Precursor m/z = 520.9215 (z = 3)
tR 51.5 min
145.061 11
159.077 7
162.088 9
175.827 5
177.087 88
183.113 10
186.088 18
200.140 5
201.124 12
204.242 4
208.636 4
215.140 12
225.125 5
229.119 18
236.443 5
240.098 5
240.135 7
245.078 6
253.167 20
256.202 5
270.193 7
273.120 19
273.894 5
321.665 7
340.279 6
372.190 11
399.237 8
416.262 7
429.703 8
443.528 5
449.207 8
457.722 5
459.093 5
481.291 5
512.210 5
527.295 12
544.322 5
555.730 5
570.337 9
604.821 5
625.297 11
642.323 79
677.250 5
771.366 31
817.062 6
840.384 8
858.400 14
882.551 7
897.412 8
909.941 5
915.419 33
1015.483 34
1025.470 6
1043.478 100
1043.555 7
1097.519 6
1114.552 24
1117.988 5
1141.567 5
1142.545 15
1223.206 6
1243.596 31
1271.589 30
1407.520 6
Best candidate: IREQDESGQVEISA
Certainty: 0.99
Chemical formula: C63H105N19O27
Theoretical neutral mass: 1559.7427 Da
Precursor mass error: -0.0 ppm
Intensity explained: 78%
Stretches of unproven order: I1-R2, S13-A14
Labelled peaks: SG internal = 145.061 | y2-H2O = 159.077 | y2 = 177.087 | IS-H2O internal = 183.113 | GQ internal = 186.088 | IS internal = 201.124 | VE internal = 229.119 | DE internal = 245.078 | b2-NH3 = 253.167 | b2 = 270.193 | SGQ internal = 273.120 | b5^2 = 321.665 | SGQV internal = 372.190 | b3 = 399.237 | b7^2 = 429.703 | b8-H2O^2 = 449.207 | b4 = 527.295 | b5-NH3 = 625.297 | b5 = 642.323 | b6 = 771.366 | b7-H2O = 840.384 | b7 = 858.400 | b8-H2O = 897.412 | b8 = 915.419 | a9 = 1015.483 | b9-H2O = 1025.470 | b9 = 1043.478 | a10 = 1114.552 | b10 = 1142.545 | a11 = 1243.596 | b11 = 1271.589

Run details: Species: Mus musculus. The digesting enzyme was trypsin. Which instrument? Orbitrap Fusion.